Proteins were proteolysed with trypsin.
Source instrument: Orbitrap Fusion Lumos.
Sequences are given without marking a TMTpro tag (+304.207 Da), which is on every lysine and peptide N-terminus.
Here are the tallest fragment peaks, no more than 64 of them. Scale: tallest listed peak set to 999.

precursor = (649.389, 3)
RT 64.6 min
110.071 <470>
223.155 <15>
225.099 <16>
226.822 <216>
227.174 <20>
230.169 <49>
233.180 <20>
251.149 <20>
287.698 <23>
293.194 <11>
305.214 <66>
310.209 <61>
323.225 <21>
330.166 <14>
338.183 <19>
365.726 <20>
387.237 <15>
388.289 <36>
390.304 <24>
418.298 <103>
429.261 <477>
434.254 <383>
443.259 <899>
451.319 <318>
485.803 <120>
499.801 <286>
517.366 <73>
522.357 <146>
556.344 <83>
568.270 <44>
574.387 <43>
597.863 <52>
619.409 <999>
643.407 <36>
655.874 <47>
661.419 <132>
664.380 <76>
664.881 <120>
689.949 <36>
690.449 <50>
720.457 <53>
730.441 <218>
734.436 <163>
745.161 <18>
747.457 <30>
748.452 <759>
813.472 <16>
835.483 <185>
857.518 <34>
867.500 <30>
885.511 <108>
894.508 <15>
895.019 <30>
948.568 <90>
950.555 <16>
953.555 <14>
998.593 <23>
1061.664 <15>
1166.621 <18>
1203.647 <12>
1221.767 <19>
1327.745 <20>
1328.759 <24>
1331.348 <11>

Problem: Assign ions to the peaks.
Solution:
110.071: immonium H
223.155: internal HL-CO
225.099: internal SH
227.174: internal LL
251.149: internal HL
305.214: whole tag
310.209: y3++
330.166: internal LTD
338.183: internal SHL
390.304: a1+
418.298: b1+
434.254: b6-H2O++
443.259: b6++
451.319: y1+
499.801: b7++
517.366: b2+
522.357: y2+
556.344: b8++
574.387: b3+
597.863: b9-H2O++
619.409: y3+
643.407: b4-H2O+
661.419: b4+
664.380: b10++
664.881: b10++ isotope
720.457: a5+
730.441: b5-H2O+
734.436: y4+
748.452: b5+
835.483: y5+
857.518: a6+
867.500: b6-H2O+
885.511: b6+
948.568: y6+
998.593: b7+
1327.745: b10+
1328.759: b10+ isotope

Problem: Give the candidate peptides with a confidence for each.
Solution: LVGSSHLLTDPAK
How sure: very strong
Alternative assignments: none close